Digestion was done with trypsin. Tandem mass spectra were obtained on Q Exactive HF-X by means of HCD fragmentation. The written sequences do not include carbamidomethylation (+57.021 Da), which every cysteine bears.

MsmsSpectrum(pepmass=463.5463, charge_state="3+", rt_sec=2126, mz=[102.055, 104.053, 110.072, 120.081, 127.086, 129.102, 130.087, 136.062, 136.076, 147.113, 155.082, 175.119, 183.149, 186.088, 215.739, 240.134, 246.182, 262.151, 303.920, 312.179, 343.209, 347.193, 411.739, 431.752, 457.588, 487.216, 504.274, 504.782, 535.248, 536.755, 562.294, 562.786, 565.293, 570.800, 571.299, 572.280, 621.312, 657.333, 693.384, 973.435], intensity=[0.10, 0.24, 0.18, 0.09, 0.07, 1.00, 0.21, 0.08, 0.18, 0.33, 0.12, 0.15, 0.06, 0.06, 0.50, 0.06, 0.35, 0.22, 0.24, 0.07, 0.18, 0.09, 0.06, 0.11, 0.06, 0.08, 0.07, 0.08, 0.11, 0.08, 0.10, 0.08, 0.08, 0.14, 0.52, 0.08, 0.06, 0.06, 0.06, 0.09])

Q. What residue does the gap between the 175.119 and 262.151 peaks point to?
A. Measured gap 87.032 versus residue mass 87.032: a match to serine (S).

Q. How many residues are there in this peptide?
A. 13 amino acid residues.

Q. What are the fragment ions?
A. 175.119 y1, 262.151 y2, 535.248 y5, 973.435 y9, 487.216 y9++, 536.755 y10++, 104.053 M immonium, 110.072 H immonium

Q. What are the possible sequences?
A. MNAVDSVHSADSR (confidence 99%)